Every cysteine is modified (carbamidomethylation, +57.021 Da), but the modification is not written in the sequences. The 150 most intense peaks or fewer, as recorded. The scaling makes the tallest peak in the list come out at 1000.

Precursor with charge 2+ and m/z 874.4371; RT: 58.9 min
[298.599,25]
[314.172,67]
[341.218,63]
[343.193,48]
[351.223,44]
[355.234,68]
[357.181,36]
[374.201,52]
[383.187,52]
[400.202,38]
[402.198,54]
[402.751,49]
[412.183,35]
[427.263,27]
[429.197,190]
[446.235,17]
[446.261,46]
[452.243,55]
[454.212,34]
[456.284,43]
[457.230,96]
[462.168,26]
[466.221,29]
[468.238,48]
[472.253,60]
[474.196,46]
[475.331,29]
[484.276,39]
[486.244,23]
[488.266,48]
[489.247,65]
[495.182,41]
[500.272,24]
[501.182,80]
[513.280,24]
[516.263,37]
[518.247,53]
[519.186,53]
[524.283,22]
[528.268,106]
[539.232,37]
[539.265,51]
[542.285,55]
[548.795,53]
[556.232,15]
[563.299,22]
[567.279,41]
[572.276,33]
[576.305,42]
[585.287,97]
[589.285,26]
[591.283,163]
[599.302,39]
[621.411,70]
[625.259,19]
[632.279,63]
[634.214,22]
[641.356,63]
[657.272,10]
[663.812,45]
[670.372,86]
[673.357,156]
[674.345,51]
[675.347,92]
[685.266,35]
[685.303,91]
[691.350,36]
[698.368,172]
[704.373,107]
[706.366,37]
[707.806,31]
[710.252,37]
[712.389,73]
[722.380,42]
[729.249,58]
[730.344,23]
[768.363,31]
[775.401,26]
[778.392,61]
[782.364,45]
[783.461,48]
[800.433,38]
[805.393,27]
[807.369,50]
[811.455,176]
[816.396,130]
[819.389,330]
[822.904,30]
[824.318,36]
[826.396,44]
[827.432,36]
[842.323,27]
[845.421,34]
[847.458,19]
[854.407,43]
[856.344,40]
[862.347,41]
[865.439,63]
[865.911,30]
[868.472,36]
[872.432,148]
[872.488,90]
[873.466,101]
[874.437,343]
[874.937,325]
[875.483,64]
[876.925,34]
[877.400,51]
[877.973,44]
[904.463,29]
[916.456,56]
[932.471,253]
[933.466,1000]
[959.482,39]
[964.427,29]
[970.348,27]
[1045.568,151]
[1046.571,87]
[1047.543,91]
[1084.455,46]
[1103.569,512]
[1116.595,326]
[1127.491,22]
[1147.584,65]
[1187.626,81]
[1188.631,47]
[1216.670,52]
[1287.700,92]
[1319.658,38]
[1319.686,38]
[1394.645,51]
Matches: {"LGDGSMAALLDLNNSTR": 0.90}
PTMs: none | Formula: C71H122N22O27S | Calculated mass: 1746.8570 Da | Precursor error: +1.5 ppm | Explained intensity: 27% | Cleavages seen: 7 of 16 | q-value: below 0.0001 | Neutral mass: 1746.860 Da
Peak identities:
m/z 591.283: y5
m/z 704.373: y6
m/z 819.389: y7
m/z 932.471: y8
m/z 1045.568: y9
m/z 1116.595: y10
m/z 1187.626: y11
m/z 632.279: b7
m/z 816.396: b9
m/z 412.183: b5-H2O
m/z 685.303: b8-H2O
m/z 865.439: precursor-H2O^2
m/z 865.911: precursor-NH3^2
m/z 874.437: precursor^2
m/z 874.937: precursor^2 13C
m/z 1046.571: y9 13C
m/z 1188.631: y11 13C

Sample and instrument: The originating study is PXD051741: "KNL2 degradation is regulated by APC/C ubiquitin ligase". The biological material was derived from Arabidopsis thaliana. Experimental condition: extract: IgG bead affinity purification, in-gel tryptic digest. Digestion enzyme: trypsin. Tandem mass spectra were obtained on maXis.